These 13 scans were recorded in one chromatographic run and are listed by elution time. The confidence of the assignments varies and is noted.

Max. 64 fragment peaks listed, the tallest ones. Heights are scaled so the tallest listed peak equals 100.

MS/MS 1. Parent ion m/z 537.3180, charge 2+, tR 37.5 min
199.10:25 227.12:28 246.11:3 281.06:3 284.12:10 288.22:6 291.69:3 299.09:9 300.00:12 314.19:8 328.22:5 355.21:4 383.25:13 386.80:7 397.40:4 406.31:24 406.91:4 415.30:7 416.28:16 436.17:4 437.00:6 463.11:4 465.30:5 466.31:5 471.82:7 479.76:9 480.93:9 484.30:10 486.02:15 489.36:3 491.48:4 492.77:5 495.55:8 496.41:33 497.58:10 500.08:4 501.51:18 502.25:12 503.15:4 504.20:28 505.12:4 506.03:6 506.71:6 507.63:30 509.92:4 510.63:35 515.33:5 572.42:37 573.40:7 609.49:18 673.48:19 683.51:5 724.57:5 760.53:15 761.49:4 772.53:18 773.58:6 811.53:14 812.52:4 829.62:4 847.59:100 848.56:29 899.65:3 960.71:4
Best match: ILSSTGVQIR, 99%
PTMs: none
Monoisotopic mass: 1072.6241 Da
From protein: Ovomucin, alpha subunit (OVOA, A0A8V1A1T7)
Position in protein: 500-509
Observed mass: 1072.621 Da
Fragment annotation: {"a2": 199.10, "b2": 227.12, "y2": 288.22, "b3": 314.19, "b4-H2O": 383.25, "y3": 416.28, "y9++": 480.93, "b5-H2O": 484.30, "b5": 502.25, "b5 isotope": 503.15, "y4": 515.33, "y5": 572.42, "y5 isotope": 573.40, "y6": 673.48, "y7": 760.53, "y7 isotope": 761.49, "y8": 847.59, "y8 isotope": 848.56, "b9": 899.65, "y9": 960.71}

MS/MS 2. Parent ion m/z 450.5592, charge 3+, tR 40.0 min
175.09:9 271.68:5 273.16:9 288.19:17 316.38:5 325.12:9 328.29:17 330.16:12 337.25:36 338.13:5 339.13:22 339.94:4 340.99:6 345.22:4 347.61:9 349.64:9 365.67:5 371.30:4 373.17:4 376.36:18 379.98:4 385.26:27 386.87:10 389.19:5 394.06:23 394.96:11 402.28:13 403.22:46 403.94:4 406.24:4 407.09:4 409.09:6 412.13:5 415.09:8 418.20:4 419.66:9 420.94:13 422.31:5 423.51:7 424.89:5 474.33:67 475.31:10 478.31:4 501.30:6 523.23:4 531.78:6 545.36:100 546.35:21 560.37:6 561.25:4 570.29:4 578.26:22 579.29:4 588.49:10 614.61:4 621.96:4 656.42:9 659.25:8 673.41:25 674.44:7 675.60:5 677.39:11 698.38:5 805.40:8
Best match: SSDNAAMAGRGGKK, 55%; other, 45%
Observed mass: 1348.656 Da
Fragment annotation: {"b2": 175.09, "b7-H2O++": 330.16, "y7++": 337.25, "b7++": 339.13, "y4-H2O": 371.30, "y4": 389.19, "b9++ or y8++": 403.22, "y5": 545.36, "y12++": 588.49, "y7": 673.41, "y7 isotope": 674.44, "b7": 677.39, "b9": 805.40}

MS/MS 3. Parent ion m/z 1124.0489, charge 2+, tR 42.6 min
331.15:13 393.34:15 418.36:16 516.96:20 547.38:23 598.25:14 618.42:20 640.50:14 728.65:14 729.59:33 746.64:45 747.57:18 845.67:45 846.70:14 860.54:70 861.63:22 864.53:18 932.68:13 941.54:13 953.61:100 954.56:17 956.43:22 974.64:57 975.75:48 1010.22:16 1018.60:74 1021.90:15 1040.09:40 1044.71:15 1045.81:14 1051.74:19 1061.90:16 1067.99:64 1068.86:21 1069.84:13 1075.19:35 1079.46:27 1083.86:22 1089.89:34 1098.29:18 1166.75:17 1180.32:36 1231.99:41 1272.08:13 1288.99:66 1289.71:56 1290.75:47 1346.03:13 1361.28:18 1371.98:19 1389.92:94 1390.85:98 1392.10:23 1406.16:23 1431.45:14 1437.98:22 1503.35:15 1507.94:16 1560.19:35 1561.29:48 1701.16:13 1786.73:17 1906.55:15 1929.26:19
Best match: IVEGEC[+57.0215]GLTGKEEVQAEVGSR, 99%
PTMs: carbamidomethylation on C6
Monoisotopic mass: 2246.0849 Da
From protein: Polymeric immunoglobulin receptor (PIGR, A0A8V1ACV0)
Position in protein: 366-386
Observed mass: 2246.083 Da
Fragment annotation: {"y4": 418.36, "y5": 547.38, "y6": 618.42, "y7-H2O": 728.65, "y7-NH3": 729.59, "y7": 746.64, "y7 isotope": 747.57, "y8": 845.67, "y8 isotope": 846.70, "y16++": 860.54, "b9-H2O": 941.54, "y18++": 953.61, "y9": 974.64, "y20++": 1067.99, "y11": 1231.99, "y12": 1288.99, "y13-H2O": 1371.98, "y13": 1389.92, "y13 isotope": 1390.85, "y15": 1560.19, "b16": 1701.16, "b18": 1929.26}

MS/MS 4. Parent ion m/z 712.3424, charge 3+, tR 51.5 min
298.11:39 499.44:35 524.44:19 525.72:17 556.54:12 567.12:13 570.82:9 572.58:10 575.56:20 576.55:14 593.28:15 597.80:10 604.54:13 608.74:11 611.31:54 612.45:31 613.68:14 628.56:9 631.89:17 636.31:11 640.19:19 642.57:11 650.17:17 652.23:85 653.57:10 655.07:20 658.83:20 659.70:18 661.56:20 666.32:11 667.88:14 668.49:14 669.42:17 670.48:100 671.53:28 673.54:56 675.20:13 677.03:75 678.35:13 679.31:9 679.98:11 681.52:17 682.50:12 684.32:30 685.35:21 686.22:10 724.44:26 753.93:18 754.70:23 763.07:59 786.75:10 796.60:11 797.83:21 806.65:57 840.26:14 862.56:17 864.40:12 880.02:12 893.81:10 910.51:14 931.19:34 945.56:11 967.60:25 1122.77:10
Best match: NIRYM[+15.9949]SGGTATGDAISFTTR, 75%; other, 25%
Observed mass: 2134.005 Da
Fragment annotation: {"y4": 524.44, "y5": 611.31, "y6": 724.44, "b15++": 763.07, "b16++": 806.65, "b17++": 880.02, "y8": 910.51, "y9": 967.60}

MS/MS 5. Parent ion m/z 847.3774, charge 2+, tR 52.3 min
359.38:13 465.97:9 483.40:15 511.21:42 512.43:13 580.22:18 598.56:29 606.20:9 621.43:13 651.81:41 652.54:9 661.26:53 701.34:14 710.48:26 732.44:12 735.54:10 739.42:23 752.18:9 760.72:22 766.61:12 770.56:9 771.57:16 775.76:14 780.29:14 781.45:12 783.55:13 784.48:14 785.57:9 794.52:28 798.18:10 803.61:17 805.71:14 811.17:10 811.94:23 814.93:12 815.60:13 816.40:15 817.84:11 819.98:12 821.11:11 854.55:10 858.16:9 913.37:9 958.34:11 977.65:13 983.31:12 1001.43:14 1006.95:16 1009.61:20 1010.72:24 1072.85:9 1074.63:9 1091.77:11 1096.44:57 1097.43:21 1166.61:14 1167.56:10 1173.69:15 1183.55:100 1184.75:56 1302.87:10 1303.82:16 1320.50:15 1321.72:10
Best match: unknown
Observed mass: 1692.740 Da

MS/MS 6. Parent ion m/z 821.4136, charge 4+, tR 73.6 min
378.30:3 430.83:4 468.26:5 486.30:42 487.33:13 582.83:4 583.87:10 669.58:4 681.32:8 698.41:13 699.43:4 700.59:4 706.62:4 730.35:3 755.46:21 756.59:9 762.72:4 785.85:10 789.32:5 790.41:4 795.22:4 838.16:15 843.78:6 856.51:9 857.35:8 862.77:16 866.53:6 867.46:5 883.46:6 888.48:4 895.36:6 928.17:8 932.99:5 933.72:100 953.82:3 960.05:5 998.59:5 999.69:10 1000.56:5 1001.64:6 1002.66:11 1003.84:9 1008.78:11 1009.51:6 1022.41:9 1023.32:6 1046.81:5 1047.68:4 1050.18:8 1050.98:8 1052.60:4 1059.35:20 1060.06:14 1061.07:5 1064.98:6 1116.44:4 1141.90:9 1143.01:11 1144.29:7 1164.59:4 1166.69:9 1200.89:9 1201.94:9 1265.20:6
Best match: FAGDNRNLIYITC[+57.0215]HLKVTPADQGPDPQNK, 99%
PTMs: carbamidomethylation on C13
Monoisotopic mass: 3281.6251 Da
From protein: Zona pellucida sperm-binding protein 3 (ZP3, P79762)
Position in protein: 283-311
Observed mass: 3281.625 Da
Fragment annotation: {"y4": 486.30, "y4 isotope": 487.33, "y11++": 583.87, "y6": 698.41, "y6 isotope": 699.43, "y7": 755.46, "y7 isotope": 756.59, "b23+++": 862.77, "y8-NH3": 866.53, "y8": 883.46, "b8": 888.48, "y9": 998.59, "b17-H2O++": 999.69, "b9": 1001.64, "b17++": 1008.78, "y27+++": 1022.41, "y10-NH3": 1052.60, "b18++": 1059.35, "y19++": 1060.06, "y20++": 1141.90, "b20++": 1143.01, "b10": 1164.59, "y11": 1166.69, "b21++": 1200.89}

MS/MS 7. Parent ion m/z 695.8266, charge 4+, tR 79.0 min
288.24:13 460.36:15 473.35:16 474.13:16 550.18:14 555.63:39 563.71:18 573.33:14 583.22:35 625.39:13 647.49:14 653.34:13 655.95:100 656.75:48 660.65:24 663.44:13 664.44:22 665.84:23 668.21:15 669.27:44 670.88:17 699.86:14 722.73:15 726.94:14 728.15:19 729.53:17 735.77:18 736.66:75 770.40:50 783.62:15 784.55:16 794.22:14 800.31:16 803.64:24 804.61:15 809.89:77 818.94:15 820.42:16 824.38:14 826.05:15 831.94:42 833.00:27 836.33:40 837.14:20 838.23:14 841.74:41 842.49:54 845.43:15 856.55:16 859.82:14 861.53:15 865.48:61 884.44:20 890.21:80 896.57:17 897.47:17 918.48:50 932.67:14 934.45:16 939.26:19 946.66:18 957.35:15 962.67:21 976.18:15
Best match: IC[+57.0215]KAPC[+57.0215]TDGC[+57.0215]FC[+57.0215]PPGTILDDLGGKK, 90%
PTMs: carbamidomethylation on C2, carbamidomethylation on C6, carbamidomethylation on C10 and carbamidomethylation on C12
Monoisotopic mass: 2779.2802 Da
Observed mass: 2779.277 Da
Fragment annotation: {"b4": 473.35, "y13++ or b11++": 655.95, "b12++ or y14++": 735.77, "y21+++": 770.40, "b13++": 784.55, "y15++": 809.89, "y8": 845.43, "b15++": 861.53}

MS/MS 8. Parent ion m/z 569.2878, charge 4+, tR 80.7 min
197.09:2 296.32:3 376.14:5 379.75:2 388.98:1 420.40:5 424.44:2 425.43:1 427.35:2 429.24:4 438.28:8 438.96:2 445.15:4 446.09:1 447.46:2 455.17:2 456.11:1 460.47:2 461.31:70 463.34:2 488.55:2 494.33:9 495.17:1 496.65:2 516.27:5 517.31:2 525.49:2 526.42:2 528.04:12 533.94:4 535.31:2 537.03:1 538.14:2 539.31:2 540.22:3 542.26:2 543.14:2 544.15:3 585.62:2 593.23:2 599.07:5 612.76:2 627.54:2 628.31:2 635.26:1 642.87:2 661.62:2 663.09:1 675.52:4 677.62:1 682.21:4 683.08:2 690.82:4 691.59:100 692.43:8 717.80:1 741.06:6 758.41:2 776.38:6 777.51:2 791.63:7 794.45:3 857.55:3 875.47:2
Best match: unassigned
Observed mass: 2273.122 Da

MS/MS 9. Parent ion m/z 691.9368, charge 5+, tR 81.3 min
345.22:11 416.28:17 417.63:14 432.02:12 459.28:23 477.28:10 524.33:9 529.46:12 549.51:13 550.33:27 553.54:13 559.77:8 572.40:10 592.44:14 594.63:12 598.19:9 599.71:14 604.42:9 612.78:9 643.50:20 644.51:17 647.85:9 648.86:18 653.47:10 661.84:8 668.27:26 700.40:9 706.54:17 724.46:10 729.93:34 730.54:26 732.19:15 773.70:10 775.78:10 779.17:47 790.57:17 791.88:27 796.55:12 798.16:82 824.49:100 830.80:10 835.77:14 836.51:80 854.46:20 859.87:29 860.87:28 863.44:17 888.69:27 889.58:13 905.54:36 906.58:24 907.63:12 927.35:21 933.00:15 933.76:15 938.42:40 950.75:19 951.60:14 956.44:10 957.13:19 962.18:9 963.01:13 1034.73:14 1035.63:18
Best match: QFC[+57.0215]HSGYANGFALKVEPSQFGRDDTALNGIR, 99%
PTMs: carbamidomethylation on C3
Monoisotopic mass: 3454.6477 Da
From protein: Vitelline membrane outer layer protein 1 (VMO1, P41366)
Position in protein: 44-74
Observed mass: 3454.648 Da
Fragment annotation: {"y3": 345.22, "y4": 459.28, "y5": 572.40, "y6": 643.50, "y20+++": 729.93, "y21+++": 779.17, "y22+++": 798.16, "b7-NH3": 863.44, "y16++": 888.69, "b16++": 905.54, "y17++": 938.42}

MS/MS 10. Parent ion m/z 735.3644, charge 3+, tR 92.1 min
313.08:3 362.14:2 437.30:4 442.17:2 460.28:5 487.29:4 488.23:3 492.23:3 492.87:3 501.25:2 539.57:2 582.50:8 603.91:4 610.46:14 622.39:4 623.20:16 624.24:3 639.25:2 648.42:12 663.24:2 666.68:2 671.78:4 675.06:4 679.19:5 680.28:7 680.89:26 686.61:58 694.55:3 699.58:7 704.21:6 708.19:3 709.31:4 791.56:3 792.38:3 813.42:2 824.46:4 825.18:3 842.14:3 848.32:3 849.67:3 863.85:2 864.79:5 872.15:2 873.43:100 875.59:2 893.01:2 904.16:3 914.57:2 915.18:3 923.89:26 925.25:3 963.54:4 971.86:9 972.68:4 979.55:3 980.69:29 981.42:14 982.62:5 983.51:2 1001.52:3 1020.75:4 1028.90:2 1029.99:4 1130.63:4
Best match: FPNTPYQLLEQHITC[+57.0215]NTK, 99%
PTMs: carbamidomethylation on C15
Monoisotopic mass: 2203.0732 Da
From protein: VWFD domain-containing protein (MUC5ACL, A0A8V0ZTK4)
Position in protein: 1669-1686
Observed mass: 2203.071 Da
Fragment annotation: {"y3": 362.14, "b4": 460.28, "y14+++": 582.50, "y10++": 622.39, "y5": 623.20, "y5 isotope": 624.24, "y16-H2O+++ or y16-NH3+++": 648.42, "y17+++": 686.61, "b13++": 791.56, "y13++": 824.46, "b7": 848.32, "y7": 873.43, "y15++": 923.89, "y16-H2O++ or y16-NH3++": 971.86, "y16++": 980.69, "y8": 1001.52, "y9": 1130.63}

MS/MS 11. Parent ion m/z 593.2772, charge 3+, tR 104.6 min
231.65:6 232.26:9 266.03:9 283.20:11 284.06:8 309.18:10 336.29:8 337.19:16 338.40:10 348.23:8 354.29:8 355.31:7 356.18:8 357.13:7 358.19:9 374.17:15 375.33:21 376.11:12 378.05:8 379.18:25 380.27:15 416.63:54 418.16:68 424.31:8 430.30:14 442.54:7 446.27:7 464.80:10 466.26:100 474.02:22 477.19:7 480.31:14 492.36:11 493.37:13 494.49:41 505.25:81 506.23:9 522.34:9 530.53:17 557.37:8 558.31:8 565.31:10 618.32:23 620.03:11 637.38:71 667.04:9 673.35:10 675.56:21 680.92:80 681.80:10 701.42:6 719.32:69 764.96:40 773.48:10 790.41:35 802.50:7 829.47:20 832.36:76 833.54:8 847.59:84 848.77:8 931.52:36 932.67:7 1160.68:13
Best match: not identified
Observed mass: 1776.810 Da

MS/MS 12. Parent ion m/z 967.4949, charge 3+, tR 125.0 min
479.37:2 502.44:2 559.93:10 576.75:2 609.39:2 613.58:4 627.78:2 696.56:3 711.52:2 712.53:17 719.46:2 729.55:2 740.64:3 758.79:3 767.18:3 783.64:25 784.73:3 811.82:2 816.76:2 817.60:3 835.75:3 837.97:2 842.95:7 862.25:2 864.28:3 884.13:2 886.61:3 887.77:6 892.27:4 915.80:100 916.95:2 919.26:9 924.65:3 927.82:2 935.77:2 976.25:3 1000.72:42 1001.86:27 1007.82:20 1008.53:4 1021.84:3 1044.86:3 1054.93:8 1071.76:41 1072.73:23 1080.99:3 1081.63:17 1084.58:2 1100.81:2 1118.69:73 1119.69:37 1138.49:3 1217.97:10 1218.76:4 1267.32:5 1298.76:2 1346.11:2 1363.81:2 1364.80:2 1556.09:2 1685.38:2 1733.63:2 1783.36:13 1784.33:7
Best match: AALLEELFLAPVC[+57.0215]QQVPAWM[+15.9949]DDVLR, 90%
PTMs: carbamidomethylation on C13 and oxidation on M20
Monoisotopic mass: 2899.4612 Da
Observed mass: 2899.463 Da
Fragment annotation: {"y4": 502.44, "y9++": 559.93, "a7": 712.53, "b7": 740.64, "y13++": 817.60, "b8": 887.77, "b16++": 892.27, "y15++": 915.80, "b18++": 976.25, "b9": 1000.72, "b9 isotope": 1001.86, "y17++": 1007.82, "b10": 1071.76, "b10 isotope": 1072.73, "y9": 1118.69, "y9 isotope": 1119.69, "y10": 1217.97, "b24++": 1363.81, "b14": 1556.09, "b16": 1783.36, "b16 isotope": 1784.33}

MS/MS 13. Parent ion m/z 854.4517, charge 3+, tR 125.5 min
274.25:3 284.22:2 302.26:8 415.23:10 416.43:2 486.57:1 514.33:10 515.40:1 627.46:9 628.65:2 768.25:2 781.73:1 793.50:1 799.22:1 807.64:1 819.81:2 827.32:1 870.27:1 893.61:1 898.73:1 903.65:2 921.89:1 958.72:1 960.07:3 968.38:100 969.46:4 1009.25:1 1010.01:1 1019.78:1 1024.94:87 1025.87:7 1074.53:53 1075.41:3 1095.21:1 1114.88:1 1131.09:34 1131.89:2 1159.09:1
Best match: DWLVIPDAAAAYIYEAVNKVSPR, 90%
PTMs: none
Monoisotopic mass: 2560.3326 Da
Observed mass: 2560.333 Da
Fragment annotation: {"a2": 274.25, "b2": 302.26, "b3": 415.23, "b4": 514.33, "b4 isotope": 515.40, "b5": 627.46, "b5 isotope": 628.65, "y18++": 968.38, "y19++": 1024.94, "y20++": 1074.53, "y21++": 1131.09}

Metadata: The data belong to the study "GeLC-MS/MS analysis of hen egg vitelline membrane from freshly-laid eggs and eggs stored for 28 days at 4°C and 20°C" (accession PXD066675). Biological source: Gallus gallus. The study asks how the proteome of the hen egg vitelline membrane changes during 28 days of egg storage at 4 °C and at 20 °C. Membranes from freshly laid eggs and from stored eggs were pooled (six pools of four eggs per condition) and analysed by label-free GeLC-MS/MS in technical triplicate. Protease for the digest: trypsin. Analysis was carried out on LTQ Orbitrap Velos. The fragment scans are low resolution (about ±0.5 m/z).